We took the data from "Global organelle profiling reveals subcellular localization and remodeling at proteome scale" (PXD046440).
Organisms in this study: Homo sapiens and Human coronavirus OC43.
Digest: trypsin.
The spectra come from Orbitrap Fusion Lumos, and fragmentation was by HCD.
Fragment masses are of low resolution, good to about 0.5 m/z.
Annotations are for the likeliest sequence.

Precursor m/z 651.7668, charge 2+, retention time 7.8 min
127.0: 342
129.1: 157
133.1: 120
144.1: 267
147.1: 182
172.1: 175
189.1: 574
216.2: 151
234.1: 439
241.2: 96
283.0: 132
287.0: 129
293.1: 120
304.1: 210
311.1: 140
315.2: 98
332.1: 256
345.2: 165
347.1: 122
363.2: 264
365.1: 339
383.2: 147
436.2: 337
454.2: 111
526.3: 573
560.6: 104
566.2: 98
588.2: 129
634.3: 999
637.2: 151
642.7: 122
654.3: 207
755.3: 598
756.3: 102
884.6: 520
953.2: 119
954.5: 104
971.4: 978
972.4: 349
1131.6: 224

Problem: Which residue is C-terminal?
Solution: K, lysine.

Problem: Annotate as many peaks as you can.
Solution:
- 147.1: y1 +K
- 234.1: y2 +S
- 363.2: y3 +E
- 526.3: y4 +Y
- 654.3: y5 +Q
- 755.3: y6 +T
- 884.6: y7 +E
- 971.4: y8 +S
- 566.2: y9^2+ +C[Carbamidomethyl]
- 172.1: b1 +[Carbamidomethyl]-N
- 332.1: b2 +C[Carbamidomethyl]
- 129.1: y1-H2O
- 216.2: y2-H2O
- 345.2: y3-H2O
- 954.5: y8-NH3
- 315.2: b2-NH3
- 144.1: a1
- 304.1: a2
- 642.7: parent-H2O^2+
- 756.3: y6 isotope
- 972.4: y8 isotope

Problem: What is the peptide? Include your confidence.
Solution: [Carbamidomethyl]-NC[Carbamidomethyl]SETQYESK (highly likely)